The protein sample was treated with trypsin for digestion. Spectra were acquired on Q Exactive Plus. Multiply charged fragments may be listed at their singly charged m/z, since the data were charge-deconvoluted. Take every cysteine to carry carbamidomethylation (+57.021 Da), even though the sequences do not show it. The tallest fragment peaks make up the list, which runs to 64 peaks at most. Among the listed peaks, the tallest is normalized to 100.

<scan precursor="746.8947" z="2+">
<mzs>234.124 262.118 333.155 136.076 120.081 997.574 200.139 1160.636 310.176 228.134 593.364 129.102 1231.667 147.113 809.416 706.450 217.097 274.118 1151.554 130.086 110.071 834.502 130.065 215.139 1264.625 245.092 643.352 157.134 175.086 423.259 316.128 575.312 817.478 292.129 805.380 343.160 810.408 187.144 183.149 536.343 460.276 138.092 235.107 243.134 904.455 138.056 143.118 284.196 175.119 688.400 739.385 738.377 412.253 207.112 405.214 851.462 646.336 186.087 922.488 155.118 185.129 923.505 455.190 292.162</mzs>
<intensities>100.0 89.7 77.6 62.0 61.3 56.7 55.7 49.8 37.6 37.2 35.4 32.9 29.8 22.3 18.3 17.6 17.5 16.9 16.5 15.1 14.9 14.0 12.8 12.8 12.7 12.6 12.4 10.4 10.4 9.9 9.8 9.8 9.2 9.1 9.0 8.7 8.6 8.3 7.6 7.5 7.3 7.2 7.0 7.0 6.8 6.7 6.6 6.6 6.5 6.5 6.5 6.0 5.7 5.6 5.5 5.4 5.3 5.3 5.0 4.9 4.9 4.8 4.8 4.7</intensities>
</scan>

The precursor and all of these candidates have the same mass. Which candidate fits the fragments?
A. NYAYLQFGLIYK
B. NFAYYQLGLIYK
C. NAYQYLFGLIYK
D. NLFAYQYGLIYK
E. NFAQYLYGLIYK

Chosen: B (NFAYYQLGLIYK). Matched fragment ions of the b and y series: 5 for A, 12 for B, 6 for C, 6 for D and 9 for E.

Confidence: 99%
Identified fragments:
ion	m/z
a2+	234.124
b2+	262.118
b3+	333.155
Imm-Y	136.076
Imm-F	120.081
y8+	997.574
y9+	1160.636
y2+	310.176
y5+	593.364
y1-H2O+	129.102
y10+	1231.667
y1+	147.113
y6+	706.450
y1-NH3+	130.086
y7+	834.502
b2-NH3+	245.092
y3+	423.259
b3-NH3+	316.128
y7-NH3+	817.478
int(YQ)	292.129
y4+	536.343
int(AY)	235.107
int(LGL)	284.196
p-NH3++	738.377
int(QLGL)	412.253
int(AY-CO)	207.112
int(YQL)	405.214
int(YYQ)	455.190
y2-H2O+	292.162